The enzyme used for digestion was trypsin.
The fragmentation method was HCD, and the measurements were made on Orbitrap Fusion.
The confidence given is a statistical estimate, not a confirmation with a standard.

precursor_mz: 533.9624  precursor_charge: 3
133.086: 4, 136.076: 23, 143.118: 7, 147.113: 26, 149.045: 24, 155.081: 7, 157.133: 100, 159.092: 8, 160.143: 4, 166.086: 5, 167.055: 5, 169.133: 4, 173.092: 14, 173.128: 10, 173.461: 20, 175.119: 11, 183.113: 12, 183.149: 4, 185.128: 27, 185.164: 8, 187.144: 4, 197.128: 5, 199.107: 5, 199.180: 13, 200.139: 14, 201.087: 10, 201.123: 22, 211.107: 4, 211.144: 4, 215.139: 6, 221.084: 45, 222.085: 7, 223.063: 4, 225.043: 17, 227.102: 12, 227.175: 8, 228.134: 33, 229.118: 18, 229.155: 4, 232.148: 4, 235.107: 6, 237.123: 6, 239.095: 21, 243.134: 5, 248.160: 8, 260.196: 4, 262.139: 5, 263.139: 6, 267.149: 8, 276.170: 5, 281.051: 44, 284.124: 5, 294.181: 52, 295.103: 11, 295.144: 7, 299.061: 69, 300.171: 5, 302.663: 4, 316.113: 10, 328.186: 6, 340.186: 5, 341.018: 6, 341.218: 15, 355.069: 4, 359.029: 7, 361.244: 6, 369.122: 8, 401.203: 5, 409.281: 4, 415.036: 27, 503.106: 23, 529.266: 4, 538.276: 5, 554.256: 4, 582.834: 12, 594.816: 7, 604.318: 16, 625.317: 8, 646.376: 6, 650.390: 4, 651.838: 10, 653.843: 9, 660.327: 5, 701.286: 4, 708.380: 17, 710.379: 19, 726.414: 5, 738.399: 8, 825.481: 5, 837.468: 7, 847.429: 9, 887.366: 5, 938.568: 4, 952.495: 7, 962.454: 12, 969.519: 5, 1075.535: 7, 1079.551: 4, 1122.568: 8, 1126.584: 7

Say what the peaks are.
147.113 is y1; 294.181 is y2; 847.429 is y7; 962.454 is y8; 1075.535 is y9; 538.276 is y9(2+); 594.816 is y10(2+); 651.838 is y11(2+); 708.380 is y12(2+); 185.128 is b2; 276.170 is y2-H2O; 529.266 is y9-H2O(2+); 157.133 is a2; 341.218 is int. ILN

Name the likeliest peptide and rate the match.
AILNLIDHSTIDFK
Confidence in the match: secure, 99%

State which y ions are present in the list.
y1, y2, y7, y8, y9, y10, y11 and y12.

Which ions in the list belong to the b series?
b2.

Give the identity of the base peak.
The signal at m/z 157.133 is annotated a2: the first 2 residues (AI), charge 1+, minus CO.

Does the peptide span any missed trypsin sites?
Zero.